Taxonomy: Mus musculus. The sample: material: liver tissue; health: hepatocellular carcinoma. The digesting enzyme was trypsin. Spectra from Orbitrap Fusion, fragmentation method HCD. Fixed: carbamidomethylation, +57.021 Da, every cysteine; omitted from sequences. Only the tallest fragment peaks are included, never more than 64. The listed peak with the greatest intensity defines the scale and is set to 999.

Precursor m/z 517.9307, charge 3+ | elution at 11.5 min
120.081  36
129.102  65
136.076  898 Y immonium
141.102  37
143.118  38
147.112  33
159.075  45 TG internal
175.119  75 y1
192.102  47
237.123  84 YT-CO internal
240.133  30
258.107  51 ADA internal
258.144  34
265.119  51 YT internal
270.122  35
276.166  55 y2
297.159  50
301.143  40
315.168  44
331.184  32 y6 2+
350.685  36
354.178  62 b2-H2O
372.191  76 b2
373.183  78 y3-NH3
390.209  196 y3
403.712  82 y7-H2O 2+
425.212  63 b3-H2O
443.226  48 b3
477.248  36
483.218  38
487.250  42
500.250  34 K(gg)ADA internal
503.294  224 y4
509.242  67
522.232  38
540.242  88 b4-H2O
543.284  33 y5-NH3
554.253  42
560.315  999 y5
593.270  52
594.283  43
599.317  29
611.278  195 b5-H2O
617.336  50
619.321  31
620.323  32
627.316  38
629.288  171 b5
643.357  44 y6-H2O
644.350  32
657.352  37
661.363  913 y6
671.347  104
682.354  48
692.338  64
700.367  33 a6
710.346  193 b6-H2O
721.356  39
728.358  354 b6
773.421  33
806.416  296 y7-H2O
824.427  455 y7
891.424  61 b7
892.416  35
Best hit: EK(gg)ADAVYTGLNTR
Reliability: confident, 99%
Modified residues: a diglycine remnant of ubiquitin on K2
Monoisotopic mass: 1550.7689 Da
Error: +0.9 ppm
Matched intensity: 80%
Cleavages seen: 10 of 12
Observed mass: 1550.770 Da
Order not fixed by the main ion series: E1-K2, D4-A5